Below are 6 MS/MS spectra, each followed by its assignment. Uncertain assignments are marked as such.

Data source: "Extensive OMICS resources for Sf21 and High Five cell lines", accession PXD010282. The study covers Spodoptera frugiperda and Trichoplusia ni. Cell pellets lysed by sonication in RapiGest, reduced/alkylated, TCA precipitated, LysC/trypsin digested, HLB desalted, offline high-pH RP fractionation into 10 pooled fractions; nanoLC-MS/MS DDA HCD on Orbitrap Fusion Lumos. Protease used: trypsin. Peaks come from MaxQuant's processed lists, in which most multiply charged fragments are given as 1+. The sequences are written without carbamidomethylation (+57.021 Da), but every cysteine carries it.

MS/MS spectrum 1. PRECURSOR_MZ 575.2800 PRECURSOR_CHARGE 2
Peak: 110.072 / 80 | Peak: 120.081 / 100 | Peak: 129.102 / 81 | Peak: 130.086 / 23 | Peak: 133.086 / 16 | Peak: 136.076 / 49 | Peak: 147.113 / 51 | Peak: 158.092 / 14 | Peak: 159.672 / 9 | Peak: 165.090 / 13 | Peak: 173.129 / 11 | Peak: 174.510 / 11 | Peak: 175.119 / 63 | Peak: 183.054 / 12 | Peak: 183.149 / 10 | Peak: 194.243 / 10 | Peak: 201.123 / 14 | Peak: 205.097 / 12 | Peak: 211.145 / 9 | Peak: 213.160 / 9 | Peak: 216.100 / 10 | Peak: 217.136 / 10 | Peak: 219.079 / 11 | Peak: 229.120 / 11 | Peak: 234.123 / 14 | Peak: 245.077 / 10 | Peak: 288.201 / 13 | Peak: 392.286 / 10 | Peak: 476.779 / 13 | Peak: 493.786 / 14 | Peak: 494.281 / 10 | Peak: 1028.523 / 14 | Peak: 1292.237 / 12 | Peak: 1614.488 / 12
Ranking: unidentified

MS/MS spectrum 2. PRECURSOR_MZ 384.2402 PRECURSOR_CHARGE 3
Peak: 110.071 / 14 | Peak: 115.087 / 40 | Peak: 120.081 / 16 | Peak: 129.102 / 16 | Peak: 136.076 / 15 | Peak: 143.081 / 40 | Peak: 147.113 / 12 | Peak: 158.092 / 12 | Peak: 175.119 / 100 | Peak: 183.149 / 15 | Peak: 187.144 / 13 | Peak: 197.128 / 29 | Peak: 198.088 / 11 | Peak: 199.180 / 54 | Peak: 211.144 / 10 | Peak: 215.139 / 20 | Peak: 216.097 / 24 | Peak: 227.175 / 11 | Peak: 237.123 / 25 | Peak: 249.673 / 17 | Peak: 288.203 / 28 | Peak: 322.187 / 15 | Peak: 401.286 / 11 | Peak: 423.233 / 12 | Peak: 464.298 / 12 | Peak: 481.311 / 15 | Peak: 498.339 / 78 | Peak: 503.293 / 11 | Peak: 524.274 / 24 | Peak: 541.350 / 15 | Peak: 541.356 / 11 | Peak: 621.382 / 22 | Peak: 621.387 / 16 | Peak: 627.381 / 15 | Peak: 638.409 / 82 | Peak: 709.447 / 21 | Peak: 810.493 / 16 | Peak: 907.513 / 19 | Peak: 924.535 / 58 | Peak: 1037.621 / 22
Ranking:
#1 LLNTAPPLRR (almost certain, 98%)
Error: +0.5 ppm
Explained intensity: 50%
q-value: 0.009
Fragment matches:
Peak: 110.071 / 14 <?> | Peak: 115.087 / 40 <?> | Peak: 120.081 / 16 <?> | Peak: 129.102 / 16 <?> | Peak: 136.076 / 15 <?> | Peak: 143.081 / 40 <?> | Peak: 147.113 / 12 <?> | Peak: 158.092 / 12 <y1-NH3> | Peak: 175.119 / 100 <y1> | Peak: 183.149 / 15 <int(PL-CO)> | Peak: 187.144 / 13 <?> | Peak: 197.128 / 29 <?> | Peak: 198.088 / 11 <int(NT-H2O)> | Peak: 199.180 / 54 <a2> | Peak: 211.144 / 10 <int(PL)> | Peak: 215.139 / 20 <?> | Peak: 216.097 / 24 <int(NT)> | Peak: 227.175 / 11 <b2> | Peak: 237.123 / 25 <?> | Peak: 249.673 / 17 <?> | Peak: 288.203 / 28 <?> | Peak: 322.187 / 15 <?> | Peak: 401.286 / 11 <?> | Peak: 423.233 / 12 <?> | Peak: 464.298 / 12 <int(PPLR)> | Peak: 481.311 / 15 <?> | Peak: 498.339 / 78 <?> | Peak: 503.293 / 11 <?> | Peak: 524.274 / 24 <?> | Peak: 541.350 / 15 <?> | Peak: 541.356 / 11 <y4> | Peak: 621.382 / 22 <y5-NH3> | Peak: 621.387 / 16 <?> | Peak: 627.381 / 15 <?> | Peak: 638.409 / 82 <y5> | Peak: 709.447 / 21 <y6> | Peak: 810.493 / 16 <y7> | Peak: 907.513 / 19 <y8-NH3> | Peak: 924.535 / 58 <y8> | Peak: 1037.621 / 22 <y9>

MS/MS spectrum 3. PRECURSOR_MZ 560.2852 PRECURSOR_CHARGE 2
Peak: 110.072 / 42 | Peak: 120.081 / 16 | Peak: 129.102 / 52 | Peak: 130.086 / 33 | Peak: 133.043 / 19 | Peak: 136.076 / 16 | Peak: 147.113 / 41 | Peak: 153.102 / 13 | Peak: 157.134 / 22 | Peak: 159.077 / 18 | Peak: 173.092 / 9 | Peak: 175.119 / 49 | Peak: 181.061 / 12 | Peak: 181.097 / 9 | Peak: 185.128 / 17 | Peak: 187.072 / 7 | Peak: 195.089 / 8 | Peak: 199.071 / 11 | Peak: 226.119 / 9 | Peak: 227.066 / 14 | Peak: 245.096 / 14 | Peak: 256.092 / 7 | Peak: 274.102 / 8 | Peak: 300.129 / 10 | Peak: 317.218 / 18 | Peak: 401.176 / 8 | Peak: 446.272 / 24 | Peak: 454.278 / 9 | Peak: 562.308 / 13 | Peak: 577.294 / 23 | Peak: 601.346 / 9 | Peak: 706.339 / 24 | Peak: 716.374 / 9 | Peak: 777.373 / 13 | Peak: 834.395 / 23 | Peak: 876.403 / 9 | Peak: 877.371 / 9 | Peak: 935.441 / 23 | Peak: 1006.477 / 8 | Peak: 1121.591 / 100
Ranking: unidentified

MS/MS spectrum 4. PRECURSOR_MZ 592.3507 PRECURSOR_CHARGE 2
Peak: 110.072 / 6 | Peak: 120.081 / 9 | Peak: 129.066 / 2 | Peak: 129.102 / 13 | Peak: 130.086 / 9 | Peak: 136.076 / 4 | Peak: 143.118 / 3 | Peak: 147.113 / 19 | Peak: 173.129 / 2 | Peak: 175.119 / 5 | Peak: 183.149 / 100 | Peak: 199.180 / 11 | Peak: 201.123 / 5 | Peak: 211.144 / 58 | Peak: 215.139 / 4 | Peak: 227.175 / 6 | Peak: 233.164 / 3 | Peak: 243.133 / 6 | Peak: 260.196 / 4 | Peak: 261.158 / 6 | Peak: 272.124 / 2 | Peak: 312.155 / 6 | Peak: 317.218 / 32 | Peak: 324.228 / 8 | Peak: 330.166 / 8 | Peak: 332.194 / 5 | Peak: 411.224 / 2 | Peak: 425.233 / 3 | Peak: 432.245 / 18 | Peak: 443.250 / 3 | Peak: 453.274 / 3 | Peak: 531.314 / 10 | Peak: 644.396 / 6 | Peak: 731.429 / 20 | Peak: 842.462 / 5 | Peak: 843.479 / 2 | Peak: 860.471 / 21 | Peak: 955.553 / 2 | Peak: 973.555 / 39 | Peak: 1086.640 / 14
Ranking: no confident match

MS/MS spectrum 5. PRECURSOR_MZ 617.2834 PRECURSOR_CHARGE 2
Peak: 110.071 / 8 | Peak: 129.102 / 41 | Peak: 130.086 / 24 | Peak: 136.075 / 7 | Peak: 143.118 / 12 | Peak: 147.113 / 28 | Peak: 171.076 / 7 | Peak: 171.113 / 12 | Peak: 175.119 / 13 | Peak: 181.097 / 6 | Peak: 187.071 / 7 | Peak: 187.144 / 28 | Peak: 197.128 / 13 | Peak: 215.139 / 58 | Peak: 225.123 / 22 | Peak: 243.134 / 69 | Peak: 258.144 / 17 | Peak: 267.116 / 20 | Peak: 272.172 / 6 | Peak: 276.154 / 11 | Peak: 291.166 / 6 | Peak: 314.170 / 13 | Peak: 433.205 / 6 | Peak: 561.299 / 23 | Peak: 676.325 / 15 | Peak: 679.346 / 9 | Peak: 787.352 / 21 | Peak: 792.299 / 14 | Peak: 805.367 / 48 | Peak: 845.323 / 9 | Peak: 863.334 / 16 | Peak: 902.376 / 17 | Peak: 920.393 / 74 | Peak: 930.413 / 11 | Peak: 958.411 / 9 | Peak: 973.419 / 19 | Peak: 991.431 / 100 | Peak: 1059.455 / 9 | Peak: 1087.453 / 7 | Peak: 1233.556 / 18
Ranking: unassigned

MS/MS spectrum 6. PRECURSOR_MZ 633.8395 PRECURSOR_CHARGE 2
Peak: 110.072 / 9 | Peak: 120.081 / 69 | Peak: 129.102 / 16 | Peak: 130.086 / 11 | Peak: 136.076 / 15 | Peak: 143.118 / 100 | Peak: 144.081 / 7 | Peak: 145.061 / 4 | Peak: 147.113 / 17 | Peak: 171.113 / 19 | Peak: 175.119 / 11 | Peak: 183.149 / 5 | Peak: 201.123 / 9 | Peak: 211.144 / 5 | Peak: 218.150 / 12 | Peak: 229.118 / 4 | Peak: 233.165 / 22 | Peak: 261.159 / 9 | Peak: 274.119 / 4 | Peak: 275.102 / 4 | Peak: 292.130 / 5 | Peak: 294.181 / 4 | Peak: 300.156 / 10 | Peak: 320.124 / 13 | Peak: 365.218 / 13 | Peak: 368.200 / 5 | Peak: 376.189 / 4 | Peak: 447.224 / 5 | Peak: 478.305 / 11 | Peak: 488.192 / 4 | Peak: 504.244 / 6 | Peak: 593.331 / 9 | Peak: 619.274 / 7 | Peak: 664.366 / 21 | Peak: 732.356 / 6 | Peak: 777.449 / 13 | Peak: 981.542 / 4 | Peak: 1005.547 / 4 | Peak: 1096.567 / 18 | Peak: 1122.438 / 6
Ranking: unidentified